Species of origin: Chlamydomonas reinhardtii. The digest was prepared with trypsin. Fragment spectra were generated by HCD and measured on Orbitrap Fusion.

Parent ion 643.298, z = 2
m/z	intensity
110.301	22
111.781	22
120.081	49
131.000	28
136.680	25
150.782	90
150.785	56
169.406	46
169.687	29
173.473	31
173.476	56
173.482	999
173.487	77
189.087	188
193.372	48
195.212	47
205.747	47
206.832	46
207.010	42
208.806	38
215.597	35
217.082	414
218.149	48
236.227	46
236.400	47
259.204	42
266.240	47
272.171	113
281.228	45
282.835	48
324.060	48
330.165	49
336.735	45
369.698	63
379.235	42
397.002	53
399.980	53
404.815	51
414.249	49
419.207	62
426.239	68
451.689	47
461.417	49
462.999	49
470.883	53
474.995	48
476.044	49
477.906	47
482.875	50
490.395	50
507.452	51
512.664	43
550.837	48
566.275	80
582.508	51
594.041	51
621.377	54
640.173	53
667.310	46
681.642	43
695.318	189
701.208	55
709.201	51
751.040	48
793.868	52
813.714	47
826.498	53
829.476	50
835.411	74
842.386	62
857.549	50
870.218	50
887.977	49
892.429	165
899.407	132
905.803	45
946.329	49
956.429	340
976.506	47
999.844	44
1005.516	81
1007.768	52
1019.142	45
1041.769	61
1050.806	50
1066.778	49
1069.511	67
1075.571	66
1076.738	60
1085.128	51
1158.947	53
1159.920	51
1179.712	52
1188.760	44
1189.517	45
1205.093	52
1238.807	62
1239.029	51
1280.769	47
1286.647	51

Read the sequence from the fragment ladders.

The neutral mass is 1284.581 Da for the 2+ precursor at m/z 643.298.

The y ladder begins at 19.018 (water plus a proton) and is read from the C-terminus:
y2 272.171: +253.153 = a gap that could be P + R
y3 419.207: +147.036 = M(+15.99)
y4 566.275: +147.068 = F
y5 695.318: +129.043 = E
y6 842.386: +147.068 = F
y7 899.407: +57.021 = G
y8 956.429: +57.022 = G
y9 1069.511: +113.082 = L/I
Intact peptide (MH+) less the final y ion: 216.08 = a gap that could be D + T, or E + S

b ladder from the N-terminus, baseline proton = 1.007:
b2 217.082: +216.075 = a gap that could be D + T, or E + S
b3 330.165: +113.083 = L/I

From these steps alone: [216.075 Da]LGGFEFM(+15.99)[253.153 Da]. L is written for L/I.

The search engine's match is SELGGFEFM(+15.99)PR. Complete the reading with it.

216.075 = SE (calculated 216.075)
253.153 = PR (calculated 253.154)
Peptide mass: 1284.581 Da (calculated).

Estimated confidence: confident, 99%
Fragment annotation: 120.081 F immonium; 189.087 a2; 217.082 b2; 272.171 y2; 330.165 b3; 419.207 y3; 566.275 y4; 695.318 y5; 835.411 y7-CH4SO; 842.386 y6; 892.429 y8-CH4SO; 899.407 y7; 956.429 y8; 1005.516 y9-CH4SO; 1069.511 y9